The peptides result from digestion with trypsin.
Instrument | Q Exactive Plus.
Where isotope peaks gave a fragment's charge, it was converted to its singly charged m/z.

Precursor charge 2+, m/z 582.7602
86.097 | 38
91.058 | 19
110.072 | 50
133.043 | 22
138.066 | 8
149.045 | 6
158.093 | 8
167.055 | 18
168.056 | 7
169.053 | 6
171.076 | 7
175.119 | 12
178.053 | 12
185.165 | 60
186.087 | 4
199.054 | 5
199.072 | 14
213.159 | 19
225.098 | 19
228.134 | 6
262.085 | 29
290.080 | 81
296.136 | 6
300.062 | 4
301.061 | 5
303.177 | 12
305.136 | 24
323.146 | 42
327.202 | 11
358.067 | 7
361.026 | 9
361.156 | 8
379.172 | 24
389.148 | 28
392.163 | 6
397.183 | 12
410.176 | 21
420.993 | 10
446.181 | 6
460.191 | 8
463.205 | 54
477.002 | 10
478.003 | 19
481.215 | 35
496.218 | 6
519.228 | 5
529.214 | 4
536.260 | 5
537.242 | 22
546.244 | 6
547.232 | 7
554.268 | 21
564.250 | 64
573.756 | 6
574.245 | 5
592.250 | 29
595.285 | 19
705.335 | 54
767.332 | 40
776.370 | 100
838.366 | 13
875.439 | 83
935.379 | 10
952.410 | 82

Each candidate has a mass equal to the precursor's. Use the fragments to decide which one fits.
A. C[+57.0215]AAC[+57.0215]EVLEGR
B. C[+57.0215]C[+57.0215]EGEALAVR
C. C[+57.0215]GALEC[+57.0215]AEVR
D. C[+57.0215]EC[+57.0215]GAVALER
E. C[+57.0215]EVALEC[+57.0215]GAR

E, namely C[+57.0215]EVALEC[+57.0215]GAR. The matched b and y ions number 1 for A, 1 for B, 1 for C, 3 for D and 9 for E.

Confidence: 99%
Annotated peaks: 86.097 -> imm L/I | 133.043 -> a1 | 158.093 -> y1-17 | 175.119 -> y1 | 262.085 -> a2 | 290.080 -> b2 | 303.177 -> y3 | 361.156 -> a3 | 389.148 -> b3 | 446.181 -> y4-17 | 463.205 -> y4 | 573.756 -> prec-18^2 | 574.245 -> prec-17^2 | 592.250 -> y5 | 705.335 -> y6 | 776.370 -> y7 | 875.439 -> y8